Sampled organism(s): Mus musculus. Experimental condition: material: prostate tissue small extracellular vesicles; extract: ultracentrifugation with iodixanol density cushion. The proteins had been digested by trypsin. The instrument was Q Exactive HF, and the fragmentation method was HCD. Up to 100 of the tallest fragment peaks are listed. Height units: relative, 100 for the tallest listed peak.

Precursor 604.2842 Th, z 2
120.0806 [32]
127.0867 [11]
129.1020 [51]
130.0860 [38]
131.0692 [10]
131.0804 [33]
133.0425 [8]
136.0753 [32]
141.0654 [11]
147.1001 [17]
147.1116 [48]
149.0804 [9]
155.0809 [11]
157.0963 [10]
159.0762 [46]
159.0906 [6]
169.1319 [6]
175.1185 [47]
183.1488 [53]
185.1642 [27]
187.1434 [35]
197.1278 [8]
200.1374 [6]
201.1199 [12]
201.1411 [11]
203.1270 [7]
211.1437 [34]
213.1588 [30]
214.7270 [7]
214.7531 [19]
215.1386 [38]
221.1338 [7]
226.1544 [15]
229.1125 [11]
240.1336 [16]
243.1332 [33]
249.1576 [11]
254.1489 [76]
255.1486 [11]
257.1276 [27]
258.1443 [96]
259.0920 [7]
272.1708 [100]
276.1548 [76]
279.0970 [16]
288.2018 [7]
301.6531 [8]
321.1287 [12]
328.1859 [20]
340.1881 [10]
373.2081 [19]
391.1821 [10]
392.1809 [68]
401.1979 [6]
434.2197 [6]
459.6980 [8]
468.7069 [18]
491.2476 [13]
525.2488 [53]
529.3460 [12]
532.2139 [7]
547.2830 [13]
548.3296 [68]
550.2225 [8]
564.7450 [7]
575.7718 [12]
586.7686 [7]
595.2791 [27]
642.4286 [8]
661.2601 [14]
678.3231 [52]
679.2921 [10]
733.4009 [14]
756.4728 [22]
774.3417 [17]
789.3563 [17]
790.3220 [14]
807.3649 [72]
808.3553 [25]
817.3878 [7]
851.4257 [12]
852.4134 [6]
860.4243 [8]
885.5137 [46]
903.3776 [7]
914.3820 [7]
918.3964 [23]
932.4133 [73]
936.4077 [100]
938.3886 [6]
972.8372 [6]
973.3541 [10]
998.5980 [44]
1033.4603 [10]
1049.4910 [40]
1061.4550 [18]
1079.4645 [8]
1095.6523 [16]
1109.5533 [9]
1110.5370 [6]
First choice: GTLEEMRDEK
Match confidence: 0.99
Modifications: none
Chemical formula: C48H82N14O20S
Mass error: -1.0 ppm
Explained intensity: 50%
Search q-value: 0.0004
Protein: Myosin-4 (Myh4, Q5SX39)
Peptide ends: one end was not made by the enzyme
Assigned peaks: 147.1116 [y1], 276.1548 [y2], 391.1821 [y3], 547.2830 [y4], 678.3231 [y5], 807.3649 [y6], 936.4077 [y7], 468.7069 [y7^2+], 1049.4910 [y8], 525.2488 [y8^2+], 575.7718 [y9^2+], 159.0762 [b2], 401.1979 [b4], 817.3878 [b7], 932.4133 [b8], 1061.4550 [b9], 129.1020 [y1-18], 130.0860 [y1-17], 258.1443 [y2-18], 789.3563 [y6-18], 918.3964 [y7-18], 459.6980 [y7-18^2+], 141.0654 [b2-18], 254.1489 [b3-18], 131.0804 [a2], 373.2081 [a4], 1033.4603 [a9], 595.2791 [prec-18^2+], 187.1434 [int. TL-28], 197.1278 [int. TL-18], 215.1386 [int. TL], 243.1332 [int. LE], 259.0920 [int. EE], 532.2139 [int. EMRD]